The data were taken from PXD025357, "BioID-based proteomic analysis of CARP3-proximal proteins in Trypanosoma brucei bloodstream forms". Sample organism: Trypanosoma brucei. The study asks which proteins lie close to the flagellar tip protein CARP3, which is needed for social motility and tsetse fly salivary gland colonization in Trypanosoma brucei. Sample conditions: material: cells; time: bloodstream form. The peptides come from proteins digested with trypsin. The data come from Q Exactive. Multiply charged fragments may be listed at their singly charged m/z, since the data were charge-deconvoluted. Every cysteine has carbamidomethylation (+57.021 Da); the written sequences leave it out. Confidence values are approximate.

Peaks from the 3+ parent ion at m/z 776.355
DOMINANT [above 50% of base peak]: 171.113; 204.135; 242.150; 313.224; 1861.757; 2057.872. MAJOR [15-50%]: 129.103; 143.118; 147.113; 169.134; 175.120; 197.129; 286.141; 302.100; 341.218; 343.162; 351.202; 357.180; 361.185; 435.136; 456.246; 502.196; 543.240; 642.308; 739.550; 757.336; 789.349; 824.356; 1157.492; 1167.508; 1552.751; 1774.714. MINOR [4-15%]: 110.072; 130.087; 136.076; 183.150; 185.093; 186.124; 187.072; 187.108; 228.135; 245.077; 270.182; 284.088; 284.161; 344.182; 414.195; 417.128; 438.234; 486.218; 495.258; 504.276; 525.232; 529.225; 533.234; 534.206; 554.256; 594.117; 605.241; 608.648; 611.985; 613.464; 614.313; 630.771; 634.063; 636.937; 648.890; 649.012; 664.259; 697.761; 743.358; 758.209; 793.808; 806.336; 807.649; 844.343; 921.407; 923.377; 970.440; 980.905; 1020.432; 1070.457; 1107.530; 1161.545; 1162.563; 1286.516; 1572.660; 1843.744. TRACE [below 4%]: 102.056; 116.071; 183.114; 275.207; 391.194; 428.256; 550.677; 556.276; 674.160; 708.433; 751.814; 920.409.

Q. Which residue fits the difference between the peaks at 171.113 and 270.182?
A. The distance between the peaks is 99.069, which fits the residue mass of valine (V), 99.068.

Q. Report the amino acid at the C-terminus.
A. R, that is, arginine.

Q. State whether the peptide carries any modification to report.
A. Modifications to report: none.

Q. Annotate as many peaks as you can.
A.
y1 +R: 175.120
y3 +GE: 361.185
y5 +GD: 533.234
y8 +GAQ: 789.349
y11 +GSH: 1070.457
y12 +S: 1157.492
y13 +E: 1286.516
y16 +ATN: 1572.660
y17^2+ +D: 844.343
y18 +S: 1774.714
y19 +S: 1861.757
y20^2+ +V: 980.905
y21 +P: 2057.872
b2 +AV: 171.113
b3 +V: 270.182
y19-H2O: 1843.744
y21-H2O^2+: 1020.432
a2: 143.118
int DGE-H2O: 284.088
int PVS: 284.161
int DGE: 302.100
int PVSSD: 486.218
imm E: 102.056
imm H: 110.072

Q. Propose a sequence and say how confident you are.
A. AVVPVSSDATNESGSHGAQGDGER, probability 0.99

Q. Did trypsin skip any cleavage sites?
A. No, none.

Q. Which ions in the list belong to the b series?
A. b2 and b3.